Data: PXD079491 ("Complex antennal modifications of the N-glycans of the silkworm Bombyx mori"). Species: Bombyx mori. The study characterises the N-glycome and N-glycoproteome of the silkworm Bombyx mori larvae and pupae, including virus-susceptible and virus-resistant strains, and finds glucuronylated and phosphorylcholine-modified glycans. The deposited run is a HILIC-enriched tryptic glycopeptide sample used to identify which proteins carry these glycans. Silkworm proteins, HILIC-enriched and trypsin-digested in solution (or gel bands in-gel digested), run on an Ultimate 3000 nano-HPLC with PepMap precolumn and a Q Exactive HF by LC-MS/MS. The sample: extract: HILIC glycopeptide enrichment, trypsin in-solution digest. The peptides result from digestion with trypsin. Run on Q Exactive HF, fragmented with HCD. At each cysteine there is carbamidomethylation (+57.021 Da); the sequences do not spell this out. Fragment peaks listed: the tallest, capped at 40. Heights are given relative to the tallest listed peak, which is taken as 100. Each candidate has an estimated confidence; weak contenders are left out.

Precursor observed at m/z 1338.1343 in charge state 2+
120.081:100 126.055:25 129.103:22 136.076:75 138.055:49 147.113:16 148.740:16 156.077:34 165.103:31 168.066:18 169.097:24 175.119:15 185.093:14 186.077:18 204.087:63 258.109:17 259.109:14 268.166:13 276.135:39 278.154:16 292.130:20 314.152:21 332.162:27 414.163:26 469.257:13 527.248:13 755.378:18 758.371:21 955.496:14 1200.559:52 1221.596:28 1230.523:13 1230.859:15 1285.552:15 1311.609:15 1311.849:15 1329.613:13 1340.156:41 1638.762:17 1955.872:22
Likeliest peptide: FQPSFLGMESCGIHETVYNSIMK (fairly confident, 90%)
Modifications: only the fixed ones; Intensity explained: 49%; Bond coverage: 8 of 22
Assignments: 120.081 (immonium F), 136.076 (immonium Y), 1200.559 (y21²⁺), 276.135 (b2), 1221.596 (y10), 332.162 (PSF internal), 1955.872 (y17), 129.103 (y1-H2O), 314.152 (PSF-H2O internal), 755.378 (y6), 1638.762 (y14), 278.154 (y2), 147.113 (y1), 955.496 (y8), 185.093 (PS internal), 259.109 (b2-NH3), 1329.613 (parent-NH3²⁺)